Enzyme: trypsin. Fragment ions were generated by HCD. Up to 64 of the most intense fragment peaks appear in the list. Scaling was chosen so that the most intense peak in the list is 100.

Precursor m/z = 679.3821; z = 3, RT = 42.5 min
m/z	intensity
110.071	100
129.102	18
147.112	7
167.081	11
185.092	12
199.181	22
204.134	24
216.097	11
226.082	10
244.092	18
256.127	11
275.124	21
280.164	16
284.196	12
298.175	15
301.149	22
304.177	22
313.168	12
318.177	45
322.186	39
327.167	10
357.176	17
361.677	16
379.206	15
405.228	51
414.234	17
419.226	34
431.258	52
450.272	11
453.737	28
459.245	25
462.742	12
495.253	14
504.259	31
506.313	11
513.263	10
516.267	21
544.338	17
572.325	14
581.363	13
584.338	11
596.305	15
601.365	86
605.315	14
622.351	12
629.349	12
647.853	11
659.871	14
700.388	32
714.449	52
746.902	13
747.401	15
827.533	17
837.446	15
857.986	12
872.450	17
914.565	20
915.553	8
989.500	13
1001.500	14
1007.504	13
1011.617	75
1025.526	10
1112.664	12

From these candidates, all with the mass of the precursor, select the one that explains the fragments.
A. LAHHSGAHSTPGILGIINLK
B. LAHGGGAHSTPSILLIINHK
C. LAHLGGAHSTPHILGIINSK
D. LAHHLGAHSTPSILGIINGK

Candidate D, LAHHLGAHSTPSILGIINGK.

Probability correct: 99%
Assignments: immonium H = 110.071, y1-H2O = 129.102, y1 = 147.112, PS-H2O internal = 167.081, PS internal = 185.092, y2 = 204.134, HH internal = 275.124, PSI-H2O internal = 280.164, ILG internal = 284.196, PSI internal = 298.175, y3-NH3 = 301.149, b3-H2O = 304.177, y3 = 318.177, b3 = 322.186, HLGA internal = 379.206, y4-NH3 = 414.234, b8^2 = 419.226, y4 = 431.258, b9-H2O^2 = 453.737, b4 = 459.245, b9^2 = 462.742, b10-H2O^2 = 504.259, y10^2 = 506.313, b10^2 = 513.263, a5 = 544.338, b5 = 572.325, PSILGI internal = 581.363, y6-NH3 = 584.338, b12-H2O^2 = 596.305, y6 = 601.365, b6 = 629.349, y13-H2O^2 = 659.871, b7 = 700.388, y7 = 714.449, b15^2 = 746.902, b15^2 isotope = 747.401, y8 = 827.533, b8 = 837.446, y17^2 = 857.986, y9 = 914.565, y10 = 1011.617, b10 = 1025.526, y11 = 1112.664